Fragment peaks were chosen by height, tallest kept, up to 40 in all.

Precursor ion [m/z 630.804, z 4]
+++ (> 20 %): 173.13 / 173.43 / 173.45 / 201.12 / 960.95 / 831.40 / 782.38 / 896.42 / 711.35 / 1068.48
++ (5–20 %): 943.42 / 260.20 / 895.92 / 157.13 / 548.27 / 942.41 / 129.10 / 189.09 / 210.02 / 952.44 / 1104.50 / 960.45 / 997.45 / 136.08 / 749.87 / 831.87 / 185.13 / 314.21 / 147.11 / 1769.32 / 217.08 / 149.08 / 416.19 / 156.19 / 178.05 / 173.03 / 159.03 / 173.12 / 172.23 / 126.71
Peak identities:
ion	m/z
y1 +K	147.11
y2 +I	260.20
y12(2+)	749.87
y13(2+) +Y	831.40
y14(2+) +E	895.92
y15(2+) +E	960.45
y17(2+) +SE	1068.48
b2 +SL	201.12
b3 +I	314.21
y1-H2O	129.10
a2	173.13
imm. Y	136.08
y14(2+)+i	896.42
y15(2+)+i	960.95
Proposed sequence: SLIASEEEYSTKEDKYEEEIK
Reliability: 90%
Alternative assignments: -
Modified residues: none
Formula: C109H170N24O44
Monoisotopic mass: 2519.1803 Da
Intensity explained: 44%
Backbone bonds with an ion: 9 of 20
Organism: Mus musculus
Neutral mass: 2519.187 Da
Residues the ladder does not order: S1-L2, S5-E6, S10-E19

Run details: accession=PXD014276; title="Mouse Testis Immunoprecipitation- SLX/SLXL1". Organism(s): Mus musculus. Testis lysate IP with SLX/SLXL1 antibody on protein A Dynabeads, on-bead trypsin digestion, C18 desalting, nano LC (C18 50 cm, 180 min gradient), Orbitrap Fusion, data-dependent CID. The sample: material: testis lysate; treatment: SLX/SLXL1 antibody immunoprecipitation. The peptides come from proteins digested with trypsin. Precursor fragmentation: HCD.